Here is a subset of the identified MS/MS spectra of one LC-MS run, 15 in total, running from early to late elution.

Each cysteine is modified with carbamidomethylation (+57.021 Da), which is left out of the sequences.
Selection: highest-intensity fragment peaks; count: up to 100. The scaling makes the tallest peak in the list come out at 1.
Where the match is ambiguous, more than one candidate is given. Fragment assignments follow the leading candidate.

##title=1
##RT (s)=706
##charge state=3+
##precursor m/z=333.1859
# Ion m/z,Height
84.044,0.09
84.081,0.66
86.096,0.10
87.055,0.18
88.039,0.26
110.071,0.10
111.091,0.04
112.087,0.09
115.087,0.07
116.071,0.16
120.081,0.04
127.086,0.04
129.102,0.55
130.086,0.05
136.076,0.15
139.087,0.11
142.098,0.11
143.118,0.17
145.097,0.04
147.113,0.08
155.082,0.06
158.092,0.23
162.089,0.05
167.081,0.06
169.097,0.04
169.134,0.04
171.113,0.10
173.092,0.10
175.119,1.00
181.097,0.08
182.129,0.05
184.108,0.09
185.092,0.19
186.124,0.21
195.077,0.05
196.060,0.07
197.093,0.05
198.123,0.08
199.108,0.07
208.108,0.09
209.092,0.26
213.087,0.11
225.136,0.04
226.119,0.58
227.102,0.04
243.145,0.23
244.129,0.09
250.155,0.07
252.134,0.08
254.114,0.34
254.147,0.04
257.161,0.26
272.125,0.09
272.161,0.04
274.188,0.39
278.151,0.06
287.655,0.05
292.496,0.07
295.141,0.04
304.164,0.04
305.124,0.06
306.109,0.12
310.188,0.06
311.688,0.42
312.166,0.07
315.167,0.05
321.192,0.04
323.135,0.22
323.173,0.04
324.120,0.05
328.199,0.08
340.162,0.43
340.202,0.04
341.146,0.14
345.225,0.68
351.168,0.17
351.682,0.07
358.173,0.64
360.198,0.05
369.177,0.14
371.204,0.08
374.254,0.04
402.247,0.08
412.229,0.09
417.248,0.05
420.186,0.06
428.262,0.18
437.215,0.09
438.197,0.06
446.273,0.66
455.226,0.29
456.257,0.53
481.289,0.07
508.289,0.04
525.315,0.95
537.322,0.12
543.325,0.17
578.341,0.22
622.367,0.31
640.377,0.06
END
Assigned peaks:
175.119,y1 +R
274.188,y2 +V
345.225,y3 +A
446.273,y4 +T
543.325,y5 +P
640.377,y6 +P
243.145,b2 +NK
358.173,b3 +D
455.226,b4 +P
158.092,y1-NH3
257.161,y2-NH3
328.199,y3-NH3
428.262,y4-H2O
525.315,y5-H2O
622.367,y6-H2O
311.688,y6-H2O^2
225.136,b2-H2O
226.119,b2-NH3
340.162,b3-H2O
341.146,b3-NH3
437.215,b4-H2O
438.197,b4-NH3
87.055,a1
143.118,int. AV-CO
145.097,int. TA-CO
155.082,int. TA-H2O
171.113,int. AV
173.092,int. TA
181.097,int. PT-H2O
185.092,int. DP-CO
199.108,int. PT
213.087,int. DP
244.129,int. KD
272.161,int. TAV
84.081,immonium K-NH3
88.039,immonium D
112.087,immonium R-NH3
Proposed sequence: NKDPPTAVR
Conf.: confident, 98%
Alternative assignments: none in contention

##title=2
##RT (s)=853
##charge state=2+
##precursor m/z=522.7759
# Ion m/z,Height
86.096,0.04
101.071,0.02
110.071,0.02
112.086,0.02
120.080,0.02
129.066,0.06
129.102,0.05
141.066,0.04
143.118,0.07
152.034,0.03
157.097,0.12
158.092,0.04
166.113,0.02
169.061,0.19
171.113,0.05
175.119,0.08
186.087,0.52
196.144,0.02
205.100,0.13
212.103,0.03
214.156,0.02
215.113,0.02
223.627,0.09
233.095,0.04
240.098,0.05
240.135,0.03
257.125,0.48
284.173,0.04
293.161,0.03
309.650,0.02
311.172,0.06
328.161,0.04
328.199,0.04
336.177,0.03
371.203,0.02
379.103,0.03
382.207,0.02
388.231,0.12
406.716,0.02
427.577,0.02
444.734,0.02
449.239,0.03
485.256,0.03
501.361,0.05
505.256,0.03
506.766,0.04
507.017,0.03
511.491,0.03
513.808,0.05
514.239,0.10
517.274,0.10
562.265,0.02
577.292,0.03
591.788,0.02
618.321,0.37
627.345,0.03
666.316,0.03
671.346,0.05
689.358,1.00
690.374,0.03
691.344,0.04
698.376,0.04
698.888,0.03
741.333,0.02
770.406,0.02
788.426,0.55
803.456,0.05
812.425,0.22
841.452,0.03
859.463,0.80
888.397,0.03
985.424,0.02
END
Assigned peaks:
175.119,y1 +R
388.231,y4 +GGV
517.274,y5 +E
618.321,y6 +T
689.358,y7 +A
788.426,y8 +V
859.463,y9 +A
186.087,b2 +GQ
257.125,b3 +A
371.203,y4-NH3
671.346,y7-H2O
336.177,y7-H2O^2
841.452,y9-H2O
485.256,y10-H2O^2
169.061,b2-NH3
240.098,b3-NH3
158.092,a2
129.102,int. GV-CO
143.118,int. AV-CO
157.097,int. GV
171.113,int. AV
101.071,immonium Q
112.086,immonium R-NH3
Proposed sequence: GQAVATEGGVR
Conf.: confident, 99%
Alternative assignments: none in contention

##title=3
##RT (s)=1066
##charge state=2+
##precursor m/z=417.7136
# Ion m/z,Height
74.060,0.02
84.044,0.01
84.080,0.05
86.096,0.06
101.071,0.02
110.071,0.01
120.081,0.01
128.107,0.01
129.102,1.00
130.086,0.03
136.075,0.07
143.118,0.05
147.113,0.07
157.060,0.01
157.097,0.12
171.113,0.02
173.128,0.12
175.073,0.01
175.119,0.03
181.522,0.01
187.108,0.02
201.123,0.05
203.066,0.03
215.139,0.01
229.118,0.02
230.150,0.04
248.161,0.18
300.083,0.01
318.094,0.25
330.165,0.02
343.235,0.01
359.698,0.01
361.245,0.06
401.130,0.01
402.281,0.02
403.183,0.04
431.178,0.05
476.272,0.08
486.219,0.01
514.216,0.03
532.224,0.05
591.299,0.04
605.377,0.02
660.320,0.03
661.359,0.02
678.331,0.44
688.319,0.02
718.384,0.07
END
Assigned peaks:
147.113,y1 +K
248.161,y2 +T
361.245,y3 +L
476.272,y4 +D
591.299,y5 +D
678.331,y6 +S
157.097,b2 +GV
688.319,b7
130.086,y1-NH3
230.150,y2-H2O
343.235,y3-H2O
660.320,y6-H2O
129.102,a2
175.073,int. SD-CO
187.108,int. VS
201.123,int. DL-CO
203.066,int. SD
215.139,int. LT
229.118,int. DL
300.083,int. SDD-H2O
318.094,int. SDD
330.165,int. DLT
431.178,int. SDDL
74.060,immonium T
84.080,immonium K-NH3
86.096,immonium L/I
Proposed sequence: GVSDDLTK
Conf.: confident, 99%
Alternative assignments: none in contention

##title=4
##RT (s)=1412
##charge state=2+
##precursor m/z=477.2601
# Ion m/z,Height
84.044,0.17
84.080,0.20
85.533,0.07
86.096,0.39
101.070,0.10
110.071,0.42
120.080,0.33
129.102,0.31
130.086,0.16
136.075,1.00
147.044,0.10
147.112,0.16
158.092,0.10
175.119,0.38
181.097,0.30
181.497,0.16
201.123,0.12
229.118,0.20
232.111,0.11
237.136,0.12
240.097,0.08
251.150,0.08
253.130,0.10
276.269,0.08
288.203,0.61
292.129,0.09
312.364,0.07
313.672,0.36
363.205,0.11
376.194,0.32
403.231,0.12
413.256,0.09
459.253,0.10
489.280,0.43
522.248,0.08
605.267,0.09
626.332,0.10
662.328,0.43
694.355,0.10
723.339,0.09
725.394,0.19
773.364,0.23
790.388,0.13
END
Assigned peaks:
175.119,y1 +R
376.194,y4 +SGG
489.280,y5 +L
626.332,y6 +H
313.672,y6^2
363.205,y7^2 +V
229.118,b2 +LD
158.092,y1-NH3
201.123,a2
86.096,immonium L/I
110.071,immonium H
Proposed sequence: LDVHLSGGR
Conf.: confident, 98%
Alternative assignments: none in contention

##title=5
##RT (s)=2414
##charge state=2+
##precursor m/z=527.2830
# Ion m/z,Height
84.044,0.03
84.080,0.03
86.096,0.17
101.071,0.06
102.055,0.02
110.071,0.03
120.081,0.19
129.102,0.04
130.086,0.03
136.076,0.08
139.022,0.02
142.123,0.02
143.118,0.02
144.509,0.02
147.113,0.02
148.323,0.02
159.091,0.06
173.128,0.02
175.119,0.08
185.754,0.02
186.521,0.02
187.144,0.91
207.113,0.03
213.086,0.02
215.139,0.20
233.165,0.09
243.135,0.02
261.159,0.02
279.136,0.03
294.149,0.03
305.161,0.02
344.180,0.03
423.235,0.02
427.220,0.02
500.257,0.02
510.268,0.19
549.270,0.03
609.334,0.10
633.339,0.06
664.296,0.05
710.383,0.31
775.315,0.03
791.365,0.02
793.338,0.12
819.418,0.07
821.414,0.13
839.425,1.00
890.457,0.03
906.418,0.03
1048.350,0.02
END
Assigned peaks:
175.119,y1 +R
423.235,y3 +TF
510.268,y4 +S
609.334,y5 +V
710.383,y6 +T
839.425,y7 +E
215.139,b2 +TI
344.180,b3 +E
305.161,y2-NH3
821.414,y7-H2O
427.220,b4-H2O
187.144,a2
243.135,int. IE
84.044,immonium E-H2O
86.096,immonium L/I
102.055,immonium E
120.081,immonium F
Proposed sequence: TIETVSTFR
Conf.: confident, 99%
Alternative assignments: none in contention

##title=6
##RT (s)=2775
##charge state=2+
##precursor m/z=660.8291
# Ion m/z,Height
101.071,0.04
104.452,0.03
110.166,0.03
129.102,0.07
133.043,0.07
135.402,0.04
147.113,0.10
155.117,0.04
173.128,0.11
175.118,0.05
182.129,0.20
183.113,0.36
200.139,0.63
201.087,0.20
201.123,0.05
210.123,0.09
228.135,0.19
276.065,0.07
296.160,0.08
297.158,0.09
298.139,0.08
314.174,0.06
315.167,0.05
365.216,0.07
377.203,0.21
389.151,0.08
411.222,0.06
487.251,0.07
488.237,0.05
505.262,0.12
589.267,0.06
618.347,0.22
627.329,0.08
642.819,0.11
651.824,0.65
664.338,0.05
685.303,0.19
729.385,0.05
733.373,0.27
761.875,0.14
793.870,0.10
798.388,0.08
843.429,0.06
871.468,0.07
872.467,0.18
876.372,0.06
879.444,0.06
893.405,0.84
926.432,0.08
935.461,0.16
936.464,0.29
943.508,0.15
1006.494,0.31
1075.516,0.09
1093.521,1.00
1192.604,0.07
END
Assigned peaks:
147.113,y1 +K
377.203,y3 +TE
505.262,y4 +Q
618.347,y5 +L
733.373,y6 +D
893.405,y7 +C
1006.494,y8 +L
1093.521,y9 +S
228.135,b2 +QV
315.167,b3 +S
129.102,y1-H2O
487.251,y4-H2O
488.237,y4-NH3
876.372,y7-NH3
1075.516,y9-H2O
210.123,b2-H2O
297.158,b3-H2O
298.139,b3-NH3
411.222,b4-NH3
685.303,b6-H2O
798.388,b7-H2O
101.071,a1
200.139,a2
651.824,precursor-H2O^2
173.128,int. SL-CO
183.113,int. SL-H2O
201.123,int. SL
276.065,int. CD
389.151,int. LCD
133.043,immonium C(cam)
Proposed sequence: QVSLCDLQTEK
Conf.: confident, 99%
Alternative assignments: none in contention

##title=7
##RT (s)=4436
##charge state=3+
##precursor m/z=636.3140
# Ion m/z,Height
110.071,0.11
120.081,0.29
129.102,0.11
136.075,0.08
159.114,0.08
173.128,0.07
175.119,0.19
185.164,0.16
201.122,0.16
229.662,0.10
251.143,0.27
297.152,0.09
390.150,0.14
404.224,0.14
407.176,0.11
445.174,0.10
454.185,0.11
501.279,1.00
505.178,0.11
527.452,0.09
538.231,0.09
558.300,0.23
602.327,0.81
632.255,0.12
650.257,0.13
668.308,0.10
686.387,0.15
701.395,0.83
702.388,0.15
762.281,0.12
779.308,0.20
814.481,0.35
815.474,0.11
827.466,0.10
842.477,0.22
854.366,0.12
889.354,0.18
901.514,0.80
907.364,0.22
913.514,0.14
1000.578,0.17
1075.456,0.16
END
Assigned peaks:
175.119,y1 +R
404.224,y4 +AAS
501.279,y5 +P
251.143,y5^2
602.327,y6 +T
701.395,y7 +V
814.481,y8 +L
901.514,y9 +S
1000.578,y10 +V
407.176,b3 +QMF
650.257,b5 +DQ
779.308,b6 +E
907.364,b7 +Q
390.150,b3-NH3
505.178,b4-NH3
632.255,b5-H2O
762.281,b6-NH3
889.354,b7-H2O
1075.456,b9-H2O
173.128,int. SL-CO
201.122,int. SL
120.081,immonium F
Proposed sequence: QMFDQEQVSLVTPAASR
Conf.: confident, 99%
Alternative assignments: none in contention

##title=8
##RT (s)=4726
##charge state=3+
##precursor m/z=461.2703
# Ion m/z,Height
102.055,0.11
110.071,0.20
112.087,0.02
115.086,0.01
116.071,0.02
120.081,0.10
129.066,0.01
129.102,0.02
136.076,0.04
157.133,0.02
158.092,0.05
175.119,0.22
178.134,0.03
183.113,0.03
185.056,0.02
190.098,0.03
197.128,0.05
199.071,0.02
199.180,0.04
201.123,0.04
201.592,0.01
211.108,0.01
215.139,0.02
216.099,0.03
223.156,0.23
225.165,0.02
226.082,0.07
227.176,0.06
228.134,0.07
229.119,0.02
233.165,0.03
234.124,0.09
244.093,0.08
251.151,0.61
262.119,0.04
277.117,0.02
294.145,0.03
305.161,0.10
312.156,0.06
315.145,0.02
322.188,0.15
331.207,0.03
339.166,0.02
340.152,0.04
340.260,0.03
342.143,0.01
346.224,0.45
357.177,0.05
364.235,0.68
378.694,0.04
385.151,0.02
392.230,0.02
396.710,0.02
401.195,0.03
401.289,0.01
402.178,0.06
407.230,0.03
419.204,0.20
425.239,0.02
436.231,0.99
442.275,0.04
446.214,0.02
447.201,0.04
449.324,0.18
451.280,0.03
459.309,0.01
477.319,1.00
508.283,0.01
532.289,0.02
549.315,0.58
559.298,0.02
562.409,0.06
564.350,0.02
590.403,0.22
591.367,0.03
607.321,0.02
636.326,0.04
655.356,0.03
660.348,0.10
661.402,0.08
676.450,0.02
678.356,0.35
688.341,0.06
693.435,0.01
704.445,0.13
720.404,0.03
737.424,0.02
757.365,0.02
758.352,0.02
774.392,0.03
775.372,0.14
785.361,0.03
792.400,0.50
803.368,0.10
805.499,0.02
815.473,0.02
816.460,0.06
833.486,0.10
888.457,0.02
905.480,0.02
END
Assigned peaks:
175.119,y1 +R
322.188,y2 +F
436.231,y3 +N
549.315,y4 +I
678.356,y5 +E
792.400,y6 +N
905.480,y7 +I
251.151,b2 +HL
364.235,b3 +L
477.319,b4 +I
590.403,b5 +I
704.445,b6 +N
833.486,b7 +E
158.092,y1-NH3
305.161,y2-NH3
419.204,y3-NH3
532.289,y4-NH3
660.348,y5-H2O
774.392,y6-H2O
775.372,y6-NH3
888.457,y7-NH3
346.224,b3-H2O
459.309,b4-H2O
815.473,b7-H2O
816.460,b7-NH3
223.156,a2
449.324,a4
562.409,a5
676.450,a6
805.499,a7
199.180,int. LL-CO
216.099,int. NE-CO
226.082,int. NE-H2O
227.176,int. LL
228.134,int. IN
234.124,int. NF-CO
244.093,int. NE
262.119,int. NF
339.166,int. INE-H2O
340.260,int. LLI
357.177,int. INE
102.055,immonium E
110.071,immonium H
112.087,immonium R-NH3
120.081,immonium F
Proposed sequence: HLLIINEINFR
Conf.: confident, 99%
Alternative assignments: none in contention

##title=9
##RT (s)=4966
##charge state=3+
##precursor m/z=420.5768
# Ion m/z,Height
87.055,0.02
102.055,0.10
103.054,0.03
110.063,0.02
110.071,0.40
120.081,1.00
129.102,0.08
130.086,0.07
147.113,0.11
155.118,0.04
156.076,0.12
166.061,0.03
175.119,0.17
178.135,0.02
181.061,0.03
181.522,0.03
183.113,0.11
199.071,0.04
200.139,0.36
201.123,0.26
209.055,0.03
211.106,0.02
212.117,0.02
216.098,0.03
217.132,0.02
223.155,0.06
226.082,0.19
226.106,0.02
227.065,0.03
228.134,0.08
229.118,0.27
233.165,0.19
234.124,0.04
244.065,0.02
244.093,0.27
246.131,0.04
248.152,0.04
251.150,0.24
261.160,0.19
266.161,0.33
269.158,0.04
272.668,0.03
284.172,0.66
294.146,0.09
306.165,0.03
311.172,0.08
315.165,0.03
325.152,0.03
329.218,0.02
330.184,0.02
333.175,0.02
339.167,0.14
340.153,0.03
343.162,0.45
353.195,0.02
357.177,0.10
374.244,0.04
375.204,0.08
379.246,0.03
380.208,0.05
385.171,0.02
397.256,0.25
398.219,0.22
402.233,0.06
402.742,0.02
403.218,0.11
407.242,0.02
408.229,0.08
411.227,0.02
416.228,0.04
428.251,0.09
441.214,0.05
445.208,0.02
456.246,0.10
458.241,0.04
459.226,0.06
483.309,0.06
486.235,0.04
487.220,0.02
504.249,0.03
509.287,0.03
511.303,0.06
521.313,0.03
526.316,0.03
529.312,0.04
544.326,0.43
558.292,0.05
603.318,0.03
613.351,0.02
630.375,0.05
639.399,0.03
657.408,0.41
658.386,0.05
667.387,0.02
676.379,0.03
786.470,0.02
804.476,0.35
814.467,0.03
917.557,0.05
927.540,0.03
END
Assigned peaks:
147.113,y1 +K
284.172,y2 +H
397.256,y3 +L
544.326,y4 +F
272.668,y4^2
657.408,y5 +L
804.476,y6 +F
402.742,y6^2
917.557,y7 +L
229.118,b2 +VE
343.162,b3 +N
456.246,b4 +L
603.318,b5 +F
129.102,y1-H2O
130.086,y1-NH3
266.161,y2-H2O
379.246,y3-H2O
526.316,y4-H2O
211.106,b2-H2O
325.152,b3-H2O
201.123,a2
315.165,a3
428.251,a4
200.139,int. NL-CO
216.098,int. EN-CO
223.155,int. LH-CO
226.082,int. EN-H2O
228.134,int. NL
233.165,int. LF-CO
244.093,int. EN
251.150,int. LH
261.160,int. LF
339.167,int. ENL-H2O
357.177,int. ENL
374.244,int. LFL
375.204,int. NLF
398.219,int. FLH
408.229,int. FLF
504.249,int. ENLF
511.303,int. LFLH
521.313,int. LFLF
87.055,immonium N
102.055,immonium E
110.071,immonium H
120.081,immonium F
Proposed sequence: VENLFLFLHK
Conf.: confident, 99%
Alternative assignments: none in contention

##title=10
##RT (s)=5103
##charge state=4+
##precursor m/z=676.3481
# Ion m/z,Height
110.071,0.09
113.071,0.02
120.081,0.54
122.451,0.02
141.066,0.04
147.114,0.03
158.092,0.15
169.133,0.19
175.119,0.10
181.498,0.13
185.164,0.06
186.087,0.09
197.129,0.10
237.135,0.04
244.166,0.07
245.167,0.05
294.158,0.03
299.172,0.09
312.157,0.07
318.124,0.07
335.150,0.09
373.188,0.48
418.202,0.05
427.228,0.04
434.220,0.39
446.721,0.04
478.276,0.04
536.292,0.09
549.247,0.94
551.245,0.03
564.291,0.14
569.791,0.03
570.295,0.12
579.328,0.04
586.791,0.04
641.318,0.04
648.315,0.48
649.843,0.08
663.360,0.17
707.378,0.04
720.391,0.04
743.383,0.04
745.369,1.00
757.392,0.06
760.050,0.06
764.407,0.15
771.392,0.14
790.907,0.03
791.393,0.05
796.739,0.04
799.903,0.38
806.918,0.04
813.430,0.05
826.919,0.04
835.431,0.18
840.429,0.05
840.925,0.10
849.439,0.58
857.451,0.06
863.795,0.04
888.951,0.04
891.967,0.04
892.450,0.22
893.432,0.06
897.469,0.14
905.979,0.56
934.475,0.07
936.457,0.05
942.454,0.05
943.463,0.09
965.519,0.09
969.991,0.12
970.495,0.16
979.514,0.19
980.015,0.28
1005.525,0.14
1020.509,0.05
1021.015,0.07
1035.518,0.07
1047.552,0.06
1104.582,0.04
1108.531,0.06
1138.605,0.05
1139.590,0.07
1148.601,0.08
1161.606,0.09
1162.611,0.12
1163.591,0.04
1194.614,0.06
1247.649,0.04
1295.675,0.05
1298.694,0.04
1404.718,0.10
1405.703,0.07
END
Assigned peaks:
175.119,y1 +R
335.150,y2 +C
434.220,y3 +V
549.247,y4 +D
648.315,y5 +V
745.369,y6 +P
373.188,y6^2
446.721,y7^2 +F
1005.525,y8 +L
1104.582,y9 +V
1161.606,y10 +G
649.843,y11^2 +H
969.991,y17^2
1020.509,y18^2 +T
186.087,b2 +NA
299.172,b3 +L
427.228,b4 +Q
564.291,b5 +H
663.360,b6 +V
764.407,b7 +T
1404.718,b13
771.392,b14^2 +H
799.903,b15^2 +G
849.439,b16^2 +V
905.979,b17^2 +L
979.514,b18^2 +F
318.124,y2-NH3
790.907,b15-H2O^2
791.393,b15-NH3^2
840.429,b16-H2O^2
840.925,b16-NH3^2
897.469,b17-NH3^2
158.092,a2
536.292,a5
169.133,int. PV-CO
197.129,int. PV
237.135,int. HV
294.158,int. HGV
312.157,int. PVD
478.276,int. LQHV
641.318,int. PETALE
110.071,immonium H
120.081,immonium F
970.495,y17^2 iso1
980.015,b18^2 iso1
1021.015,y18^2 iso1
1162.611,y10 iso1
Proposed sequence: NALQHVTPETALEHGVLFPVDVCR
Conf.: confident, 99%
Alternative assignments: none in contention

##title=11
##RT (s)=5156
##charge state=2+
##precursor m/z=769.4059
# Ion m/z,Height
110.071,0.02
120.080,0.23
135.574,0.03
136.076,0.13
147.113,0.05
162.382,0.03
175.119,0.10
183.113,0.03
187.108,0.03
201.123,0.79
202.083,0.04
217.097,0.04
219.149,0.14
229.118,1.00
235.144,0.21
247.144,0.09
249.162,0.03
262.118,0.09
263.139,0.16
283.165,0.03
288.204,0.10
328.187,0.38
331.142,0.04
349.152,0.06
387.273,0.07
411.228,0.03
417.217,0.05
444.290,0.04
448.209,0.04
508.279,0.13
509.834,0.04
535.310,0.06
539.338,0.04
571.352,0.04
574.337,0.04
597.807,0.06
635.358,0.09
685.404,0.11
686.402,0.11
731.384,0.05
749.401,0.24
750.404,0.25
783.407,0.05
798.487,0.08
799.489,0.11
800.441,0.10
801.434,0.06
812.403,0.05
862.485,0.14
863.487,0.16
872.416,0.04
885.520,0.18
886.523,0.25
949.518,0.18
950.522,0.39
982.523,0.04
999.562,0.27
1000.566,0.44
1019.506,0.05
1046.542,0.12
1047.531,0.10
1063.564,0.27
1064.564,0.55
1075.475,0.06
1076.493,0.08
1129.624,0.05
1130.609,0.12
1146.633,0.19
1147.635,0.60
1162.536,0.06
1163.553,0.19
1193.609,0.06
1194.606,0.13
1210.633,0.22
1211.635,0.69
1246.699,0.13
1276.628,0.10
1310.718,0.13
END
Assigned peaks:
175.119,y1 +R
288.204,y2 +L
387.273,y3 +V
635.358,y5 +TM(ox)
749.401,y6 +N
862.485,y7 +L
949.518,y8 +S
1063.564,y9 +N
1210.633,y10 +F
229.118,b2 +DI
328.187,b3 +V
685.404,y6-CH4SO
731.384,y6-H2O
798.487,y7-CH4SO
885.520,y8-CH4SO
999.562,y9-CH4SO
1046.542,y9-NH3
1146.633,y10-CH4SO
1193.609,y10-NH3
201.123,a2
331.142,int. FNS-H2O
349.152,int. FNS
120.080,immonium F
Proposed sequence: DIVFNSLNTM(ox)VLR
Conf.: confident, 99%
Alternative assignments: none in contention

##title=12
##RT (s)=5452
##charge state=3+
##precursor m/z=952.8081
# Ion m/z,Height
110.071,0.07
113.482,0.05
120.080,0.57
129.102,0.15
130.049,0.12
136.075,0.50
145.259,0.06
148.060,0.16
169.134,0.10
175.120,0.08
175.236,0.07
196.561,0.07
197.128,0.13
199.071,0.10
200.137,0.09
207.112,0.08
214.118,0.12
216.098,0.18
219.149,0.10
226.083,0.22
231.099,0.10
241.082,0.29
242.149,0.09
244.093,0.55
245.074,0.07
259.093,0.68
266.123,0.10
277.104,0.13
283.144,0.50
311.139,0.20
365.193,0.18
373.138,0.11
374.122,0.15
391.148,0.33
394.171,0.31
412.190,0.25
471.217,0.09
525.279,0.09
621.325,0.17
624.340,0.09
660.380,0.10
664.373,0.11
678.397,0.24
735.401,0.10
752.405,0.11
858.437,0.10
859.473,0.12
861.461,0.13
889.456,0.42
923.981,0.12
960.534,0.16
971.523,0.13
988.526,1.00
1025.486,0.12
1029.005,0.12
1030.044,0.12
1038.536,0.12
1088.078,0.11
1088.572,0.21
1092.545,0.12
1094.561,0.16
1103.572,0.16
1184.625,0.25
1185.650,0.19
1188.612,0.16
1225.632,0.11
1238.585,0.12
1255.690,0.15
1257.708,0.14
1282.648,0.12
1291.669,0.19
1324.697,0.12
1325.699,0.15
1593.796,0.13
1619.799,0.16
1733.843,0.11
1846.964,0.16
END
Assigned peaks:
148.060,y1 +E
277.104,y2 +E
391.148,y3 +N
1238.585,y10
311.139,b2 +FY
412.190,b3 +T
525.279,b4 +L
624.340,b5 +V
752.405,b6 +Q
889.456,b7 +H
988.526,b8 +V
1255.690,b11 +PVA
130.049,y1-H2O
259.093,y2-H2O
373.138,y3-H2O
374.122,y3-NH3
394.171,b3-H2O
1324.697,b12-H2O
1325.699,b12-NH3
858.437,b15-NH3^2
283.144,a2
861.461,a7
960.534,a8
169.134,int. VP-CO
197.128,int. VP
214.118,int. VN
216.098,int. EN-CO
226.083,int. EN-H2O
231.099,int. TE
244.093,int. EN
266.123,int. QH
365.193,int. VQH
110.071,immonium H
120.080,immonium F
136.075,immonium Y
Proposed sequence: FYTLVQHVPVASFENLKTEYVNEE
Conf.: confident, 99%
Alternative assignments: none in contention

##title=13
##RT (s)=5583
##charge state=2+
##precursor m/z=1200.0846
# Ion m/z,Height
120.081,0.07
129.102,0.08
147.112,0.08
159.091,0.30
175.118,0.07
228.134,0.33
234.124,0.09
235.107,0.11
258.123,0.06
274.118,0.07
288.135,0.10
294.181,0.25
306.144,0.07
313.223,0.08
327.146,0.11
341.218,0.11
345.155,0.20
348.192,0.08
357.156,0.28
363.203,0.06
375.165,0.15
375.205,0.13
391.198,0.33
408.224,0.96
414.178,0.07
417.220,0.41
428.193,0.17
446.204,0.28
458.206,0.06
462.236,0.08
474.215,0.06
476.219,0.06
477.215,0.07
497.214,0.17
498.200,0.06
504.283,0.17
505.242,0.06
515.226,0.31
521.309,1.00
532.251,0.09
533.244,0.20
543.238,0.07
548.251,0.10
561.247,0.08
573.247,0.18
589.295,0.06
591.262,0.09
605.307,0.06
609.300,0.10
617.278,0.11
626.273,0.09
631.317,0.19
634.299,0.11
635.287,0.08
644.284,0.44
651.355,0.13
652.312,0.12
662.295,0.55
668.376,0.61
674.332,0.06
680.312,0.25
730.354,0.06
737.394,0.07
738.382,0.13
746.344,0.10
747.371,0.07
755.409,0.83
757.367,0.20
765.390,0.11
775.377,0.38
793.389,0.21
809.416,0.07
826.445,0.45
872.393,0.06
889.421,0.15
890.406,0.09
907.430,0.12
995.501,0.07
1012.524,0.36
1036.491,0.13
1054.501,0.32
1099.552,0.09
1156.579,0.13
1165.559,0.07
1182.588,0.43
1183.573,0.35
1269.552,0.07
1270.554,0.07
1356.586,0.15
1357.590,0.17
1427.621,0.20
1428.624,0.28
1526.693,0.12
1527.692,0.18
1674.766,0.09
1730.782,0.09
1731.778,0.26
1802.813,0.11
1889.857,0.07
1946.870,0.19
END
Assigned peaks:
175.118,y1 +R
417.220,y4 +GGQ
532.251,y5 +D
631.317,y6 +V
746.344,y7 +D
1269.552,y11
1356.586,y12 +S
1427.621,y13 +A
1526.693,y14 +V
1730.782,y16 +GF
228.134,b3 +AGV
341.218,b4 +L
515.226,y5-NH3
313.223,a4
120.081,immonium F
1270.554,y11 iso1
1357.590,y12 iso1
1428.624,y13 iso1
1527.692,y14 iso1
Proposed sequence: AGVLLGSAGFVASSCLYDVDGGQR
Conf.: probable, 90%
Alternative assignments: none in contention

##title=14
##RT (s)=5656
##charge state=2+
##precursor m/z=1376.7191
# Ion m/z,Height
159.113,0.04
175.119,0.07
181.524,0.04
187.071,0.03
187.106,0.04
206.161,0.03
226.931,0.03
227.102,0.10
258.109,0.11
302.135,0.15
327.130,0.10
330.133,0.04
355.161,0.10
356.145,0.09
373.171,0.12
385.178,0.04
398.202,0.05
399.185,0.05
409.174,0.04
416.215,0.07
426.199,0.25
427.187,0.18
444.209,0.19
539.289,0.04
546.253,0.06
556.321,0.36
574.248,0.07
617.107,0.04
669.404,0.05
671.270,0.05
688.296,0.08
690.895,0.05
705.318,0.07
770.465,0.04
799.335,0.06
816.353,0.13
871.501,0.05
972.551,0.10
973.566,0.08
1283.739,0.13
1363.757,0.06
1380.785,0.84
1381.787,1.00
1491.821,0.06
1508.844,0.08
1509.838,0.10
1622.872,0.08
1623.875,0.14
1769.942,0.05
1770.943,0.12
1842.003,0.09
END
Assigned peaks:
175.119,y1 +R
556.321,y5
669.404,y6 +L
871.501,y8 +TT
972.551,y9 +T
1283.739,y12 +PTL
1380.785,y13 +P
690.895,y13^2
1508.844,y14 +Q
1622.872,y15 +N
1769.942,y16 +F
187.106,b2 +SV
302.135,b3 +D
373.171,b4 +A
444.209,b5 +A
1363.757,y13-NH3
1491.821,y14-NH3
355.161,b4-H2O
426.199,b5-H2O
159.113,a2
416.215,a5
187.071,int. DA
227.102,int. PE
258.109,int. DAA
356.145,int. PEE
574.248,int. PEEAF
688.296,int. PEEAFN
1381.787,y13 iso1
1509.838,y14 iso1
1623.875,y15 iso1
Proposed sequence: SVDAAIPEEAFNQPPTLTTTLPNGIR
Conf.: confident, 99%
Alternative assignments: none in contention

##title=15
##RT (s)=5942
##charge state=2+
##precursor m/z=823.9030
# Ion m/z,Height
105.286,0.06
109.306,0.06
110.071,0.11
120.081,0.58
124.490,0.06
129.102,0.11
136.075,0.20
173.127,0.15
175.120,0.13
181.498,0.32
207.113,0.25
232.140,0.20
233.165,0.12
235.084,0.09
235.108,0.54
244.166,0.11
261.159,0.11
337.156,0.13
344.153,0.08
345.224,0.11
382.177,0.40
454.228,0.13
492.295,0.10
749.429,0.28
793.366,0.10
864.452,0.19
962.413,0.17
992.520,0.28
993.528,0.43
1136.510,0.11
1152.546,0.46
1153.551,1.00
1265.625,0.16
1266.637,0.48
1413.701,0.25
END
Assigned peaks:
175.120,y1 +R
232.140,y2 +G
345.224,y3 +L
492.295,y4 +F
749.429,y7 +GSL
864.452,y8 +D
992.520,y9 +Q
1152.546,y10 +C
1265.625,y11 +L
235.108,b2 +SF
382.177,b3 +F
207.113,a2
233.165,int. FL-CO
261.159,int. FL
120.081,immonium F
Proposed sequence: SFFLCQDGSLFLGR
Conf.: confident, 99%
Alternative assignments: none in contention

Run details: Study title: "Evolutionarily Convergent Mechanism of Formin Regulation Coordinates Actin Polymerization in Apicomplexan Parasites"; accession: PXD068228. The sample material stems from Toxoplasma gondii ME49. Experimental condition: strain: ME49; extract: in-gel tryptic digest. For digestion, trypsin was used. Mass spectrometer used: Orbitrap Eclipse.